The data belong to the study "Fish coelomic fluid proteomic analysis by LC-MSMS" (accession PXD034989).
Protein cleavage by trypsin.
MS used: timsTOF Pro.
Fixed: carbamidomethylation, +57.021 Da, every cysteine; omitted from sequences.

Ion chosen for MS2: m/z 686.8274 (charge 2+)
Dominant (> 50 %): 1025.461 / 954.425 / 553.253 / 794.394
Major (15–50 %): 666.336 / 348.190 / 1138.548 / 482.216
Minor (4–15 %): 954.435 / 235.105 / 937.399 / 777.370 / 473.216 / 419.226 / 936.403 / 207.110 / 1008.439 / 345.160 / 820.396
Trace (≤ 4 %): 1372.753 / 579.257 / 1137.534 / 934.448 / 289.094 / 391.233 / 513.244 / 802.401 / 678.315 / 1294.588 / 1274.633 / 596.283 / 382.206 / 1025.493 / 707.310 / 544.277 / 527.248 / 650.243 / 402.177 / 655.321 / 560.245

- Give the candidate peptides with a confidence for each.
  1. SFLACQIACFR, 0.99

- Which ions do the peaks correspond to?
  1025.46: y8, 954.43: y7, 553.25: y4, 794.39: y6, 666.34: y5, 348.19: b3, 1138.55: y9, 482.22: y3, 235.11: b2, 937.40: y7-NH3, 777.37: y6-NH3, 473.22: internal-LACQ, 419.23: b4, 207.11: a2, 1008.44: y8-NH3, 345.16: internal-LAC, 820.40: b7, 579.26: b5, 289.09: internal-CQ, 391.23: a4, 678.32: precursor-NH3++, 707.31: b6, 402.18: internal-CQI

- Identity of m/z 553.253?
  The m/z 553.253 peak is y4, meaning the last 4 residues (ACFR), charge 1+.

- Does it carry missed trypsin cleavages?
  No.

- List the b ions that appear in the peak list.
  b2, b3, b4, b5, b6 and b7.

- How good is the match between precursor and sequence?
  Error in ppm: -1.8 (calculated m/z 686.8287).